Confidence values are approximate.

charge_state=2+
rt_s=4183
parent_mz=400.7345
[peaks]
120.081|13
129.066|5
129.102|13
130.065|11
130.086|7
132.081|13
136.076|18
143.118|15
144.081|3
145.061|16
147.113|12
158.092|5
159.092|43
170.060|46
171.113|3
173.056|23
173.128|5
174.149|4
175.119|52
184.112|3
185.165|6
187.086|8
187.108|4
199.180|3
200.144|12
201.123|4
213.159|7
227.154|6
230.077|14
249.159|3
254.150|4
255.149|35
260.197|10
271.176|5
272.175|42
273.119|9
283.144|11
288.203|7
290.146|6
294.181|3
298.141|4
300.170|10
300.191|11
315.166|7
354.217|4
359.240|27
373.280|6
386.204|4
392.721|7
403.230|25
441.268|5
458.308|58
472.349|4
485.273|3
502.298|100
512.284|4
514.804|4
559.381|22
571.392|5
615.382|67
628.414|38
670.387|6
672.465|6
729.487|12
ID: [Carbamyl]-EGIVALR (90%)
Calculated monoisotopic mass: 799.4552 Da | Matched intensity: 27% | Protein: T-complex protein 1 subunit zeta (CCT6A, P40227) | Location: 308-314 | Stretches of unproven order: none
What each peak is: y1 at 175.119 | y2 at 288.203 | y3 at 359.240 | y4 at 458.308 | y5 at 571.392 | y6 at 628.414 | b1 at 173.056 | b2 at 230.077 | y1-NH3 at 158.092 | y2-NH3 at 271.176 | a1 at 145.061 | a3 at 315.166

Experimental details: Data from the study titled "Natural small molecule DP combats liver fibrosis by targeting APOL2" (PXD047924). The sample is from Homo sapiens. Sample conditions: strain: LX-2; material: hepatic stellate cell lysate (in vitro labeling); comparison: 10 µM DP-PT probe versus 10 µM DP-PT probe plus 50 µM DP. Proteins were cut into peptides with trypsin. The fragmentation method was HCD, and the measurements were made on Q Exactive.